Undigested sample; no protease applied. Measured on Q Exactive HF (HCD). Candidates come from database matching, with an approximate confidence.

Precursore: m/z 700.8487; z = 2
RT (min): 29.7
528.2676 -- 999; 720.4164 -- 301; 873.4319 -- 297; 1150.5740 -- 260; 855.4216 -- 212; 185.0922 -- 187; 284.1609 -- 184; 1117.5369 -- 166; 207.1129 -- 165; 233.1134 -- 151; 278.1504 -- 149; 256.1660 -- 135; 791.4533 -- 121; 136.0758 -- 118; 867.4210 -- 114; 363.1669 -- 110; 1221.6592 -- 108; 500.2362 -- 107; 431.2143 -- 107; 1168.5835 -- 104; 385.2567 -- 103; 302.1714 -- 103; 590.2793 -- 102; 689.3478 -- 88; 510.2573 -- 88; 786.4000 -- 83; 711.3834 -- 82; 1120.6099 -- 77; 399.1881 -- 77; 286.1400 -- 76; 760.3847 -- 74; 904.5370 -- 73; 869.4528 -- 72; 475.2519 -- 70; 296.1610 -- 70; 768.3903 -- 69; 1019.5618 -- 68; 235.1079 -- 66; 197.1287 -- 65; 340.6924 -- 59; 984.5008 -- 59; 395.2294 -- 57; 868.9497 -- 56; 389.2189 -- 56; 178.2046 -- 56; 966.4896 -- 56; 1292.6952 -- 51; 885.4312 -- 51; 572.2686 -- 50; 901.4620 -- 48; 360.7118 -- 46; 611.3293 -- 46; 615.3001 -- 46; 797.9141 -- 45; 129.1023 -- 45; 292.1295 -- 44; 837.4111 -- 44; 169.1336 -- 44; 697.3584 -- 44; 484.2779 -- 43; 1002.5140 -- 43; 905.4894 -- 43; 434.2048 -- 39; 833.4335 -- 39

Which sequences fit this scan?
(ac)-AAVDTKSASPPTVD
Assignment confidence: 99%

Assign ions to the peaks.
185.0922 b2 | 233.1134 y2 | 256.1660 a3 | 278.1504 int(PPT-H2O) | 284.1609 b3 | 286.1400 int(AVD) | 296.1610 int(PPT) | 395.2294 int(PPTV) | 399.1881 b4 | 431.2143 y4 | 500.2362 b5 | 510.2573 y5-H2O | 528.2676 y5 | 615.3001 y6 | 697.3584 b7-H2O | 768.3903 b8-H2O | 786.4000 b8 | 855.4216 b9-H2O | 873.4319 b9 | 901.4620 y9 | 984.5008 y10-H2O | 1002.5140 y10 | 1117.5369 y11 | 1150.5740 b12-H2O | 1168.5835 b12

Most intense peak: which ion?
At m/z 528.2676: y5, corresponding to the last 5 residues (PPTVD), charge 1+.

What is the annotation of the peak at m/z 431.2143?
The peak at m/z 431.2143 is assigned to y4, which represents the last 4 residues (PTVD), charge 1+.